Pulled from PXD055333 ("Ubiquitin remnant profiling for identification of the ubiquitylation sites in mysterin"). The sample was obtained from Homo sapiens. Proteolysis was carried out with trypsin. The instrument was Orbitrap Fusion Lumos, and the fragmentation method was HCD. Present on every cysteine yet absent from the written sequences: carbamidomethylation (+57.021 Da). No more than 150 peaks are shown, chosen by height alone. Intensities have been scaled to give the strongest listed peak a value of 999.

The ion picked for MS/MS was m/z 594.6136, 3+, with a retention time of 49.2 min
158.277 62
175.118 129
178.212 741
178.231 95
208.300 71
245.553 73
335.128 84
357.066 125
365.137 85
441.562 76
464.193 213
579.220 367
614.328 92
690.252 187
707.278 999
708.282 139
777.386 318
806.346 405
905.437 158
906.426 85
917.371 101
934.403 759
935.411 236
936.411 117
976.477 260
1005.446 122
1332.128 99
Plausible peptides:
- SK[GG]LGNYAGAVQDCER, probability 0.99
Mods: a diglycine remnant of ubiquitin on K2
Formula: C72H116N24O27S
Monoisotopic mass: 1780.8162 Da
Error: +1.5 ppm
Share of listed intensity explained: 74%
Cleavages seen: 9 of 14
Protein match: Small glutamine-rich tetratricopeptide repeat-containing protein alpha (SGTA, O43765)
Protein positions: 136-150
Taxon: Homo sapiens
Stretches of unproven order: S1-N5, C13-E14
Annotation: 175.118 y1, 464.193 y3, 579.220 y4, 614.328 b5, 690.252 y5-NH3, 707.278 y5, 708.282 y5 M+1, 777.386 b6, 806.346 y6, 905.437 b8, 917.371 y8-NH3, 934.403 y8, 935.411 y8 M+1, 936.411 y8 M+2, 976.477 b9, 1005.446 y9